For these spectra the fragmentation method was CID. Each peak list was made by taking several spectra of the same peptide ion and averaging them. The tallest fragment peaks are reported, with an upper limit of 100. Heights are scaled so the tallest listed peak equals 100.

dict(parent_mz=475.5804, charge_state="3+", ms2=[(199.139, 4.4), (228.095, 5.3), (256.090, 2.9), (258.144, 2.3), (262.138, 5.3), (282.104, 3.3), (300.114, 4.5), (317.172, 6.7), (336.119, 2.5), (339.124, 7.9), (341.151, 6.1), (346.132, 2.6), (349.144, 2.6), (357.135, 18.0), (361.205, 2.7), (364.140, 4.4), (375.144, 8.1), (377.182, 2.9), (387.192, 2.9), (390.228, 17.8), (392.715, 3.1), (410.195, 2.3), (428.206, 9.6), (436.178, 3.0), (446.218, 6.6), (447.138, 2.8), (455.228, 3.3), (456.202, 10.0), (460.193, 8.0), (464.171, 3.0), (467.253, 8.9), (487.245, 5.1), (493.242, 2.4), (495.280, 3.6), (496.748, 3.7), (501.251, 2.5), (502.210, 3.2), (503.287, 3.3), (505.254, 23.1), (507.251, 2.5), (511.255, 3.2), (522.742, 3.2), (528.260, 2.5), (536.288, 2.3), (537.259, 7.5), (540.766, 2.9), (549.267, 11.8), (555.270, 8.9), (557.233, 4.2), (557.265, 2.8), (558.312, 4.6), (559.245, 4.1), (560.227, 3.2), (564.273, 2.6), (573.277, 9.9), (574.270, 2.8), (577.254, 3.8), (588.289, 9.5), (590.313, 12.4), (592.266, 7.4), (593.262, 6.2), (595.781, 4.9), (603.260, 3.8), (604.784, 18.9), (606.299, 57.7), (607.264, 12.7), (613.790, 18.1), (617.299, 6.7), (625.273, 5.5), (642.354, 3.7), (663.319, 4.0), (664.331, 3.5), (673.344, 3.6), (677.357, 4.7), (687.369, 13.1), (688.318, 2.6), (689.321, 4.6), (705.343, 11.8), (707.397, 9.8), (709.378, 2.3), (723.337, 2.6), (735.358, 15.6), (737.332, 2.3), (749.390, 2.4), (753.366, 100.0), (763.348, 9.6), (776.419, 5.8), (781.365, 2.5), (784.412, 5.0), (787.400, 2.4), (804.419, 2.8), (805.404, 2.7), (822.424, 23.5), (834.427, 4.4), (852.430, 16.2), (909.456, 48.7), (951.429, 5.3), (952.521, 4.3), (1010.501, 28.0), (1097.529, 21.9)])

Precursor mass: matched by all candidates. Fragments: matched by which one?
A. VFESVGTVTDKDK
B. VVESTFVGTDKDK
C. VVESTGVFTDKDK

The answer is VVESTGVFTDKDK, option C. Looking at matched b and y ions, we get 5 for A, 12 for B and 16 for C.

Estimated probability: 0.99
Matched peaks: y2 +DK (262.138), y3 +K (390.228), y4 +D (505.254), y5 +T (606.299), y6 +F (753.366), y6++ (377.182), y7 +V (852.430), y8 +G (909.456), y8++ (455.228), y9 +T (1010.501), y10 +S (1097.529), y10++ (549.267), y11++ +E (613.790), y12++ +V (663.319), b2 +VV (199.139), b6 (573.277), y4-H2O (487.245), y5-H2O (588.289), y6-H2O (735.358), y7-H2O (834.427), y8-H2O++ (446.218), y9-H2O++ (496.748), y11-H2O++ (604.784), b6-H2O (555.270), int TGV (258.144), int FTD-H2O (346.132), int FTD (364.140), int ESTG (375.144), int TDKD (460.193)